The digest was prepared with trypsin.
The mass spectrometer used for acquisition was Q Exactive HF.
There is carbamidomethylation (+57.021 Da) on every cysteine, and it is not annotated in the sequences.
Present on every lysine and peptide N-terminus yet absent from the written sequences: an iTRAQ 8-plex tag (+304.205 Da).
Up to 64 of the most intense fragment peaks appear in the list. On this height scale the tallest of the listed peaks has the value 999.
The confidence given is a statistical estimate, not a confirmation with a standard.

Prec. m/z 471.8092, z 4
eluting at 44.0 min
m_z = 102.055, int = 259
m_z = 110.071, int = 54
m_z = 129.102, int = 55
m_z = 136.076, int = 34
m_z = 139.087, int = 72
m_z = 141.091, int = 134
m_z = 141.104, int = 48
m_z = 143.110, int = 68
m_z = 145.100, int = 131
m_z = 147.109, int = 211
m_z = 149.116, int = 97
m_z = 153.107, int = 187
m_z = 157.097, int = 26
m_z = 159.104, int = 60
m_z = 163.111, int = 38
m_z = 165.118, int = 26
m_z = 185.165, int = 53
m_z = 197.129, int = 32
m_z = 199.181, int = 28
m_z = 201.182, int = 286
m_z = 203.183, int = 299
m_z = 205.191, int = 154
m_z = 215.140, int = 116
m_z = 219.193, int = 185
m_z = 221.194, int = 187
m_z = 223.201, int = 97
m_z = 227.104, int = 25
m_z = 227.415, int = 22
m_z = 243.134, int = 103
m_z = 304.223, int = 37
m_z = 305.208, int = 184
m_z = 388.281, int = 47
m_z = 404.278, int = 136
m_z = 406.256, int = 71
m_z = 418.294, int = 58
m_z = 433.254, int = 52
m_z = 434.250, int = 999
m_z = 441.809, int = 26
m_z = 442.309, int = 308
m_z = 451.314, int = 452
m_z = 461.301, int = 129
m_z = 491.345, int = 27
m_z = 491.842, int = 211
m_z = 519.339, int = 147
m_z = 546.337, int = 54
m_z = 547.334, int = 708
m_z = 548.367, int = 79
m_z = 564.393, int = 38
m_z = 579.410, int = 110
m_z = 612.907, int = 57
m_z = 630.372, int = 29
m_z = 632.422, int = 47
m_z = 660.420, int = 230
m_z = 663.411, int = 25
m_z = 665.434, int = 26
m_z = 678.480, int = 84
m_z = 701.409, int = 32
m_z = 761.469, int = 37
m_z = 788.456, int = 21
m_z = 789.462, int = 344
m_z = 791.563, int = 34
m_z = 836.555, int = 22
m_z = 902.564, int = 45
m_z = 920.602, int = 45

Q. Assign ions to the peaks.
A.
451.314	y1 +K
442.309	y2++ +K
491.842	y3++ +V
612.907	y5++ +EI
434.250	b1 +E
547.334	b2 +L
660.420	b3 +L
789.462	b4 +E
406.256	a1
519.339	a2
632.422	a3
761.469	a4
243.134	int. LE
102.055	E immonium
305.208	whole tag

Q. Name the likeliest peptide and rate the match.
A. {"ELLEIVKK": "99%"}

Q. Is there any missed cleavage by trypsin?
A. 1 altogether: after K7.

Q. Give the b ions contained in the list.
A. b1, b2, b3 and b4.